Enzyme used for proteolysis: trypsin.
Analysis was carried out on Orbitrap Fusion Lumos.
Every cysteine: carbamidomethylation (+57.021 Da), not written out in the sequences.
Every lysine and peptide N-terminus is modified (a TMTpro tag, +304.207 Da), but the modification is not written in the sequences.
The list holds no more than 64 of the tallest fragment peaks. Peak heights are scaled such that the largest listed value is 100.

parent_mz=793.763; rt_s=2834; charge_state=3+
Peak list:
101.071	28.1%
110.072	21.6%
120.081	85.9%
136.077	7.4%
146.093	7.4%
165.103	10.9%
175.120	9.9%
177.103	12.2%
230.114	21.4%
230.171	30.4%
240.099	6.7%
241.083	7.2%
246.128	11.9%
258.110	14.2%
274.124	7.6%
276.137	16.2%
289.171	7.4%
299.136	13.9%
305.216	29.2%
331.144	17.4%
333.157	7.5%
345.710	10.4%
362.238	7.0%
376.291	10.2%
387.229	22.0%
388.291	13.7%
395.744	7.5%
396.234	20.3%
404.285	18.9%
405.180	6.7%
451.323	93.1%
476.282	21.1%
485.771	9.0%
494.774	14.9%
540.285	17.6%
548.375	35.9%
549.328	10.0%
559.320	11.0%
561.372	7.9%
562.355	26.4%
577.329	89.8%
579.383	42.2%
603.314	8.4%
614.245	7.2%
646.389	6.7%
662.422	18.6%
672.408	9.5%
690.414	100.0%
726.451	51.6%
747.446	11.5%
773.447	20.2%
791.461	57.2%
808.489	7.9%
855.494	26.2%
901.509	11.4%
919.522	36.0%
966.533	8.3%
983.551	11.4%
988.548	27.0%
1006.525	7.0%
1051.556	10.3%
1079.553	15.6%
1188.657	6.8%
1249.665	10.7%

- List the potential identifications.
  1) GNTLTQCLGFQEFQK [confident]

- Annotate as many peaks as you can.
  - 101.07: Q immonium
- 120.08: F immonium
- 230.11: int(TQ)
- 240.10: int(QE-H2O)
- 246.13: int(CL-CO)
- 258.11: int(QE)
- 274.12: int(CL)
- 276.14: int(FQ)
- 305.22: cleaved tag
- 331.14: int(CLG)
- 333.16: int(GFQ)
- 362.24: b1+
- 405.18: int(FQE)
- 451.32: y1+
- 476.28: b2+
- 559.32: b3-H2O+
- 561.37: y2-H2O+
- 562.36: y2-NH3+
- 577.33: b3+
- 579.38: y2+
- 662.42: a4+
- 672.41: b4-H2O+
- 690.41: b4+
- 726.45: y3+
- 773.45: b5-H2O+
- 791.46: b5+
- 855.49: y4+
- 901.51: b6-H2O+
- 919.52: b6+
- 966.53: y5-NH3+
- 983.55: y5+
- 1051.56: a7+
- 1079.55: b7+
- 1249.67: b9+

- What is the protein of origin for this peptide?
  Spectrin beta chain, erythrocytic (Sptb, P15508), residues 1153 to 1167.

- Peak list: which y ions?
  y1, y2, y3, y4 and y5.

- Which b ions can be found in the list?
  b1, b2, b3, b4, b5, b6, b7 and b9.

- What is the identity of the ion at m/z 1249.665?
  m/z 1249.665: b9+, the first 9 residues (GNTLTQCLG), charge 1+.